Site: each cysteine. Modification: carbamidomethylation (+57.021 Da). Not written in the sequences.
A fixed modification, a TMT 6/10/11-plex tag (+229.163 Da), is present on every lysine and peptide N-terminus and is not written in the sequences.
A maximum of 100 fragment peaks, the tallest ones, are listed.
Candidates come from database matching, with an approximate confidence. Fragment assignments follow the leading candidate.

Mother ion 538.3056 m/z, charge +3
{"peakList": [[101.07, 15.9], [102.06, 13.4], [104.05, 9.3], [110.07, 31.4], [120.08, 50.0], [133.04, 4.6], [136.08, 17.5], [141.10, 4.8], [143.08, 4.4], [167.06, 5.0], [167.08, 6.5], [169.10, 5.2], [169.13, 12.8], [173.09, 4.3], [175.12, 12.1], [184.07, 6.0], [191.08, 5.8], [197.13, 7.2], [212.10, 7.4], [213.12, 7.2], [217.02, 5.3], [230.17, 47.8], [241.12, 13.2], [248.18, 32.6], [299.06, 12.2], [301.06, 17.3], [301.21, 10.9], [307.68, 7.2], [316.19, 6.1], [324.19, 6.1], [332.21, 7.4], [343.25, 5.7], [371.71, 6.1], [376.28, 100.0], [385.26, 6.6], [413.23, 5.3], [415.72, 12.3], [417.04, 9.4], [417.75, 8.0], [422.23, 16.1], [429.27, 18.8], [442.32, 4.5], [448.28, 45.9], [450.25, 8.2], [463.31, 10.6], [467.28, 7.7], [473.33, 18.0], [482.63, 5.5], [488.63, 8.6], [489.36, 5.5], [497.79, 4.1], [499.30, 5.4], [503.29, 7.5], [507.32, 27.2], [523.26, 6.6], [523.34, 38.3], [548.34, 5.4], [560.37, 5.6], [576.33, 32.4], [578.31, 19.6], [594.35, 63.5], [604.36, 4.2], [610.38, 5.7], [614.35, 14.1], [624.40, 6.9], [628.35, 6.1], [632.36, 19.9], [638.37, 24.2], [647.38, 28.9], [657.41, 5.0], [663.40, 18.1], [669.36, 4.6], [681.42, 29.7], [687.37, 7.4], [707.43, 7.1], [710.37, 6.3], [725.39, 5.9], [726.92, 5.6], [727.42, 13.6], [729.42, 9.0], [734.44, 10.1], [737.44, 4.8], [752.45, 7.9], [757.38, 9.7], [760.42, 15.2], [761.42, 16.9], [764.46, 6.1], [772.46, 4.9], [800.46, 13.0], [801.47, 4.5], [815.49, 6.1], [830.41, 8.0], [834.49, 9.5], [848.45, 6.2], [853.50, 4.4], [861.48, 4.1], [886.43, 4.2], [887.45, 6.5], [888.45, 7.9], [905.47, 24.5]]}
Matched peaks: 376.28 is y1 +K, 523.34 is y2 +F, 624.40 is y3 +T, 681.42 is y4 +G, 752.45 is y5 +A, 853.50 is y6 +T, 301.21 is b1 +A, 448.28 is b2 +F, 632.36 is b4 +PS, 760.42 is b5 +Q, 861.48 is b6 +T, 663.40 is y4-H2O, 332.21 is y4-H2O++, 734.44 is y5-H2O, 614.35 is b4-H2O, 101.07 is Q immonium, 120.08 is F immonium, 230.17 is whole tag
Putative IDs:
1) AFPSQTAGTFK - 90%
Modified residues: only the fixed ones | Formula: C69[13C]8H119N15[15N]2O20 | Theoretical neutral mass: 1611.9026 Da | Precursor mass error: -4.7 ppm | Share of listed intensity explained: 34% | Bond coverage: 9 of 10 | Source protein: BAR/IMD domain-containing adapter protein 2 (Baiap2, Q6GMN2) | Protein positions: 478-488 | Species: Rattus norvegicus
Likely interfering peptide: AQFANSGLSMK (3+, m/z 537.97): 429.27 is b2, 507.32 is y2, 576.33 is b3, 594.35 is y3, 647.38 is b4, 707.43 is y4, 761.42 is b5, 764.46 is y5, 848.45 is b6, 905.47 is b7

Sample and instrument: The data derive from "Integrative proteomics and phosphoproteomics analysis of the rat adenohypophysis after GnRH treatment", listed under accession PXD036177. The sample was taken from Rattus norvegicus. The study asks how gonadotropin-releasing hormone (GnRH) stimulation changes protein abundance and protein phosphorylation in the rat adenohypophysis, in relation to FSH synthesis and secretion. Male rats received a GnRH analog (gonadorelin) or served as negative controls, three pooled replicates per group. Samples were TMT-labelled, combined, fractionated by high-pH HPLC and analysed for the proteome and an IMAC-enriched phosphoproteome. Sample details: material: adenohypophysis; multiplexed conditions: negative control and GnRH (gonadorelin) treated. Digestion: trypsin. The fragmentation method was HCD, and the measurements were made on Q Exactive HF.